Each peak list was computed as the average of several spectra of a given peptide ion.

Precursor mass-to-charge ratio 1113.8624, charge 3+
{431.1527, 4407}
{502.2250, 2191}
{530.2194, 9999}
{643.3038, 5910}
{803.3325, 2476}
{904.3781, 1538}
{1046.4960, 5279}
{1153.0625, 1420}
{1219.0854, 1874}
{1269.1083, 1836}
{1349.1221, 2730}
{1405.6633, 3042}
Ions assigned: 1153.0625 [y21 2+]; 1269.1083 [y23 2+]; 1349.1221 [y24 2+]; 1405.6633 [y25 2+]; 1046.4960 [y28 3+]; 431.1527 [b4]; 530.2194 [b5]; 643.3038 [b6]; 803.3325 [b7]; 904.3781 [b8]; 502.2250 [a5]
Proposed peptide: SDPMVLC(+57.02)TMEESGEHIIAGAGELHLEIC(+57.02)LK
Reliability: low
Competing matches: -

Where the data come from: The sample comes from Zea mays. Fragmentation method: CID.